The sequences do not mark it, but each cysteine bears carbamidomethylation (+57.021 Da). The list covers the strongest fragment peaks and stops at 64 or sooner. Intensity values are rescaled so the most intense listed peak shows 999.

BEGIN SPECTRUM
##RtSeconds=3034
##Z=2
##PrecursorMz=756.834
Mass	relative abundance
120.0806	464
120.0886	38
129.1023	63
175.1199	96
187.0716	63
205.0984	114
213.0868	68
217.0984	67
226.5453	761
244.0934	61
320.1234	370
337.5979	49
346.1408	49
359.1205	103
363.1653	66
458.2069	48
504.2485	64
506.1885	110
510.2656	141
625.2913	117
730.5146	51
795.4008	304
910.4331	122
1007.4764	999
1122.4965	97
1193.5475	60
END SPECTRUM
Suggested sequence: FGDADPDGIDTAYR, very high
From protein: Alanine--tRNA ligase (ALA1, S8E422)
Protein positions: 287-300
Precursor neutral mass: 1511.653 Da
Order not fixed by the main ion series: F1-G2, G8-I9, T11-Y13
Interpreted peaks: 120.0806 immonium F, 175.1199 y1, 187.0716 internal DA, 205.0984 b2, 213.0868 internal DP, 244.0934 internal GDA, 320.1234 b3, 359.1205 internal GDAD, 504.2485 y9++, 506.1885 b5, 510.2656 y4, 625.2913 y5, 795.4008 y7, 910.4331 y8, 1007.4764 y9, 1122.4965 y10, 1193.5475 y11

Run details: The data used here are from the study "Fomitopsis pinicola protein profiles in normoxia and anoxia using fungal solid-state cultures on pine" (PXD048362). In terms of species, the sample is from Fomitopsis pinicola. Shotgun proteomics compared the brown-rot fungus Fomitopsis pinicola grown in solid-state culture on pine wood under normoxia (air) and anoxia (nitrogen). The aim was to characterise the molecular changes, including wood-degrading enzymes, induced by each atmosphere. The digest was prepared with trypsin. What were the spectra measured on? Orbitrap Exploris 480.